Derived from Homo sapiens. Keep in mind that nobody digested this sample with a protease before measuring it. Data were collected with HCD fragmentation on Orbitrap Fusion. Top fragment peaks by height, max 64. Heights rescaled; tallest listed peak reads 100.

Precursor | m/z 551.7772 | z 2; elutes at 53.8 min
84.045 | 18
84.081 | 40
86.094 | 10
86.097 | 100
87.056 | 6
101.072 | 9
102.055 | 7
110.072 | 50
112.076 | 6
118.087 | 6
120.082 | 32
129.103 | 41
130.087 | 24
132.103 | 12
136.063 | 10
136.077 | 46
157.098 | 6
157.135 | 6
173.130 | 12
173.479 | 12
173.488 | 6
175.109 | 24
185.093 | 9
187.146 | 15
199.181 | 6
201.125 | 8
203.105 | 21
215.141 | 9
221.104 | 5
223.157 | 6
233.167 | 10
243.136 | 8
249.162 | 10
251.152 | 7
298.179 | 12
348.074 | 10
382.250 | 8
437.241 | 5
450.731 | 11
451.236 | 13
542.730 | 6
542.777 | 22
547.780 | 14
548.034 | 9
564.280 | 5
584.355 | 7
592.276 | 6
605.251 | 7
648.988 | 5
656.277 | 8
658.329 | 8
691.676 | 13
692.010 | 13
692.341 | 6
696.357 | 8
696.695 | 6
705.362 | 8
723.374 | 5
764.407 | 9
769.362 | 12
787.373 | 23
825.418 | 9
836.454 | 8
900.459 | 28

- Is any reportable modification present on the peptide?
  Yes, it carries oxidation on M6.

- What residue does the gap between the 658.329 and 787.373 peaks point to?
  The gap amounts to 129.044; the matching residue is glutamate (E) at residue mass 129.043.

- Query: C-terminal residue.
  L/I (leucine or isoleucine).

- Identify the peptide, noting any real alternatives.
  TTIEEM(ox)HLL
Confidence: almost certain, 99%

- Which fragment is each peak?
  84.05 imm. E-H2O, 86.10 imm. L/I, 102.06 imm. E, 110.07 imm. H, 132.10 y1, 175.11 a2, 185.09 b2-H2O, 203.11 b2, 298.18 b3-H2O, 382.25 y3, 450.73 y7++, 542.78 precursor-H2O++, 658.33 y5, 723.37 y6-CH4SO, 769.36 y6-H2O, 787.37 y6, 836.45 y7-CH4SO, 900.46 y7

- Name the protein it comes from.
  Conserved oligomeric Golgi complex subunit 6 (COG6, Q9Y2V7), residues 401 to 409.

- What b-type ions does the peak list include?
  b2.

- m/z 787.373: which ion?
  The ion y6 accounts for m/z 787.373: the last 6 residues (EEMHLL), charge 1+.

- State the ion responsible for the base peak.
  At m/z 86.097 the ion is imm. L/I, which denotes the immonium ion of leucine or isoleucine.